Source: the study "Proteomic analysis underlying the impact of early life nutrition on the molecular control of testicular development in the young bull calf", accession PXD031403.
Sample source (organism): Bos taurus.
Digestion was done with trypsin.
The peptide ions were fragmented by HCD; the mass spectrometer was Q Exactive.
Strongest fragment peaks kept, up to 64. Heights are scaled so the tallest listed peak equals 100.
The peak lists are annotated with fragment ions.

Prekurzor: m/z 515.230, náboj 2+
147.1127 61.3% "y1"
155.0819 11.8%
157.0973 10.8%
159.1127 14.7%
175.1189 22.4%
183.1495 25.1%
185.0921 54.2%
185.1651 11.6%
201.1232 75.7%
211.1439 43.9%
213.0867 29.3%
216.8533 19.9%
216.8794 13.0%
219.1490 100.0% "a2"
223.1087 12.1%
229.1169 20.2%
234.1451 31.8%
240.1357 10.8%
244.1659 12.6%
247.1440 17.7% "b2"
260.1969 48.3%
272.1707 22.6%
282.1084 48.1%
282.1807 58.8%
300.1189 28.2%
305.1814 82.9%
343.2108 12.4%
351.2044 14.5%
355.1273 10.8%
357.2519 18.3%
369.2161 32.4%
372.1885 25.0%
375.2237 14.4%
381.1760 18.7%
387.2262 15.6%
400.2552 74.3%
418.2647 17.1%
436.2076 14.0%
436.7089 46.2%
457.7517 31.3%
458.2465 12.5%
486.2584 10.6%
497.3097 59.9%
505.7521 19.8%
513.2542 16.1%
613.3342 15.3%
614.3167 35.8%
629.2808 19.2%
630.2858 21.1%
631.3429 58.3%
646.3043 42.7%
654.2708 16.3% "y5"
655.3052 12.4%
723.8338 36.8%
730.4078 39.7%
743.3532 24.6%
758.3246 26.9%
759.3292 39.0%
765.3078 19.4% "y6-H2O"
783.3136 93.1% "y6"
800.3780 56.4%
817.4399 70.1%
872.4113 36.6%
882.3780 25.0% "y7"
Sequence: FVEDDNYK (prob. 0.99)
Molecular formula: C46H64N10O17; Theoretical neutral mass: 1028.4451 Da; Share of listed intensity explained: 16%; Backbone bonds with an ion: 4 of 7; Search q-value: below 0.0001